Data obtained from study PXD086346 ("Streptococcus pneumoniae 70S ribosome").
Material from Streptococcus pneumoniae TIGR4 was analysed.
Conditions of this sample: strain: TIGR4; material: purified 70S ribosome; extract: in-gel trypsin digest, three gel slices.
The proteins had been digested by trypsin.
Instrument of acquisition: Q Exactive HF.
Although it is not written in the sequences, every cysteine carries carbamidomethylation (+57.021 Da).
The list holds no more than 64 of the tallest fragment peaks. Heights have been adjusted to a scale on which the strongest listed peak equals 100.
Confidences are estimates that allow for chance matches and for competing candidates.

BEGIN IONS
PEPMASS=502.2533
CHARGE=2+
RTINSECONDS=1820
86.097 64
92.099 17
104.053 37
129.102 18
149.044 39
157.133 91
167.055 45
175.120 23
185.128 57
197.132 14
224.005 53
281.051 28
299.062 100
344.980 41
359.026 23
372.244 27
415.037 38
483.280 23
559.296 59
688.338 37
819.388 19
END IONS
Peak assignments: 86.097 (imm(L/I)); 104.053 (imm(M)); 157.133 (a2); 175.120 (y1); 185.128 (b2); 559.296 (y6); 688.338 (y7); 819.388 (y8)
Interpretation: ALMEGANAAR (confidence 90%)
Elemental formula: C40H70N14O14S
Theoretical neutral mass: 1002.4917 Da
Bond coverage: 4 of 9
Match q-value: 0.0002
Protein match: Glucose-6-phosphate isomerase (pgi, Q97NG0)
Residues: 229-238
Stretches of unproven order: A1-L2, G5-A9